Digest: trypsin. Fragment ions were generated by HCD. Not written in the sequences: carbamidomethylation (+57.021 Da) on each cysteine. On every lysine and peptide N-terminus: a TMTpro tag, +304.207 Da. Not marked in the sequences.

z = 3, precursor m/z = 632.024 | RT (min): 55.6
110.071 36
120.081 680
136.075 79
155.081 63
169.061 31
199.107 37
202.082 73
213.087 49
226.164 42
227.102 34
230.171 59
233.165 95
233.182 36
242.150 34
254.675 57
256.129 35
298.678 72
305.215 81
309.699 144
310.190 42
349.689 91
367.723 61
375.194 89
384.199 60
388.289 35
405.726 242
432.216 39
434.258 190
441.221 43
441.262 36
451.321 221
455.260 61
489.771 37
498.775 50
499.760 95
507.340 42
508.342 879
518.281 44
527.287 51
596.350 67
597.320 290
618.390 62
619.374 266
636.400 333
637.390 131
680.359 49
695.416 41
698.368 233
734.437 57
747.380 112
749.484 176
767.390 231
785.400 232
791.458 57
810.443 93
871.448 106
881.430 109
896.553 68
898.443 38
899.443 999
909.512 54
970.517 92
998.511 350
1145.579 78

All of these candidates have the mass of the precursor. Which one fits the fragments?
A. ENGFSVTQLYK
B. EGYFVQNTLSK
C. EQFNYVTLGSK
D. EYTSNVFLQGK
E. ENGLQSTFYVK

The answer is D.

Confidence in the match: 99%
Peak identities: 899.443 -> b5, 508.342 -> y2, 120.081 -> Imm-F, 998.511 -> b6, 636.400 -> y3, 597.320 -> b2, 619.374 -> y3-NH3, 698.368 -> b3, 785.400 -> b4, 767.390 -> b4-H2O, 451.321 -> y1, 434.258 -> b1, 749.484 -> y4, 881.430 -> b5-H2O, 871.448 -> a5, 970.517 -> a6, 305.215 -> tag ion, 136.075 -> Imm-Y, 1145.579 -> b7, 202.082 -> int. SN, 896.553 -> y5, 618.390 -> y3-H2O, 254.675 -> y2²⁺, 680.359 -> b3-H2O, 310.190 -> y3-NH3²⁺, 226.164 -> y1²⁺, 242.150 -> int. LQ
Apparently also in the isolation window: GPHVDVSGPDIDIEGPEGK (4+), giving 596.350 -> b3, 695.416 -> b4, 734.437 -> y4, 791.458 -> y5, 810.443 -> b5, 909.512 -> b6